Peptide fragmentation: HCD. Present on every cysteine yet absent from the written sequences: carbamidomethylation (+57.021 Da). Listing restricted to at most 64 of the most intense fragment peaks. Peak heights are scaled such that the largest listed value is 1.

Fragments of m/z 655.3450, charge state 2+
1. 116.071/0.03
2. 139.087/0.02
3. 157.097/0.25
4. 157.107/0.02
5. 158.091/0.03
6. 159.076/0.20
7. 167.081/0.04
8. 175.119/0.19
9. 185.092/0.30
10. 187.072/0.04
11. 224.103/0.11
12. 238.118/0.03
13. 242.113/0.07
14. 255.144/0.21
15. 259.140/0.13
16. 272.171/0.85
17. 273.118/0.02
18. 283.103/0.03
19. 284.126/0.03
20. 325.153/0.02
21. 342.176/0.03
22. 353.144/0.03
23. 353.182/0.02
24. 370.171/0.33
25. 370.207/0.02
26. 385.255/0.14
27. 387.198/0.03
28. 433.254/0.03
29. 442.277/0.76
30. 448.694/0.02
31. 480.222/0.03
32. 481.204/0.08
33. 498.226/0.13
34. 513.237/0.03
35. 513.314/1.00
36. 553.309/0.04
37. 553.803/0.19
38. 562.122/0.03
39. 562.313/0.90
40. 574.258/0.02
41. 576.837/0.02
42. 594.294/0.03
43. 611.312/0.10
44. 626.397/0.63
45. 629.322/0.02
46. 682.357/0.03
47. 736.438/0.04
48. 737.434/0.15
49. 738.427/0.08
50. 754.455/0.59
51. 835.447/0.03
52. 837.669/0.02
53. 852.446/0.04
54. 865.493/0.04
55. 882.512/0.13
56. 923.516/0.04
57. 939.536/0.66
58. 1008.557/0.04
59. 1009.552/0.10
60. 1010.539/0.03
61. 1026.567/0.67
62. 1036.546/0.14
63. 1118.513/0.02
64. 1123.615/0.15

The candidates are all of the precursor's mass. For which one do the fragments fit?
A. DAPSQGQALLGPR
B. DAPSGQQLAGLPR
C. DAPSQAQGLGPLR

Option B.

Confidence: 0.99
Peak identities: y5 513.314, y11++ 562.313, y2 272.171, y4 442.277, y10 1026.567, y9 939.536, y6 626.397, y7 754.455, int(PSGQ) 370.171, int(PS) 185.092, int(PS-CO) 157.097, y2-NH3 255.144, a2 159.076, y11-NH3++ 553.803, y1 175.119, y11 1123.615, y7-NH3 737.434, y3 385.255, y8 882.512, int(PSGQQ) 498.226, int(PSG-H2O) 224.103, int(PSGQQL) 611.312, int(PSG) 242.113, y11-H2O++ 553.309, int(PS-H2O) 167.081, y8-NH3 865.493, b2 187.072, y10-H2O 1008.557, b4-H2O 353.144, y1-NH3 158.091, b3 284.126, int(SGQ) 273.118, y1-H2O 157.107, int(QQL) 370.207